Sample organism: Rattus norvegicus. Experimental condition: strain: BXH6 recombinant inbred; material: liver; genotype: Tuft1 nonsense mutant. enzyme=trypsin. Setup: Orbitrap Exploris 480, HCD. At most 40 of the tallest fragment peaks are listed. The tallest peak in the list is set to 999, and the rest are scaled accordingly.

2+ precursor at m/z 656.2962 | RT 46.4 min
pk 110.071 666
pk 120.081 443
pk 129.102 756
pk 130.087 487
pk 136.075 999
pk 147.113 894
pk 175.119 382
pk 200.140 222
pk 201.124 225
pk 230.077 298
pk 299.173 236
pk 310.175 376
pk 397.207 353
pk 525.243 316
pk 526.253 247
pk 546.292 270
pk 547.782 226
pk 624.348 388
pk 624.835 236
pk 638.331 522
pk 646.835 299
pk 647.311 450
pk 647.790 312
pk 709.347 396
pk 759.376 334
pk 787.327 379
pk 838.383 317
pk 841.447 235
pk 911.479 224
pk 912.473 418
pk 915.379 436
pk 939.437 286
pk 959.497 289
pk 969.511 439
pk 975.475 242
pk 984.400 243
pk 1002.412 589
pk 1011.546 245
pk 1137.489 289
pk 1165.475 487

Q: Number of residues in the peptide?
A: Length: 10 residues.

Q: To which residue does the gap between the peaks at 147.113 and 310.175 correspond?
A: Difference 163.062, in line with tyrosine (Y) (residue mass 163.063).

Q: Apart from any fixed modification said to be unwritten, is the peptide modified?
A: Yes, the peptide bears cyclisation to pyroglutamate on the N-terminus and methylthio (MMTS) blocking on C6.

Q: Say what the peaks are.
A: 129.102 y1-18, 130.087 y1-17, 136.075 imm(Y), 147.113 y1, 310.175 y2, 397.207 y3, 525.243 b4, 638.331 b5, 787.327 b6, 915.379 b7, 984.400 b8-18, 1002.412 b8, 1165.475 b9

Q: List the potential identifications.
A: (pyro)-QRQEIC(mmts)QSYK - very strong, 99%

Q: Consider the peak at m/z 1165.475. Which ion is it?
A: m/z 1165.475 is identified as b9, representing the first 9 residues (QRQEICQSY), charge 1+.

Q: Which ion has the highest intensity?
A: The ion imm(Y) accounts for m/z 136.075: the immonium ion of tyrosine.

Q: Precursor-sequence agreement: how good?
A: Since the calculated m/z is 656.2946, the error works out to +2.4 ppm.

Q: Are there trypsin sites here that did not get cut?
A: No cut occurred after R2, so the count is 1.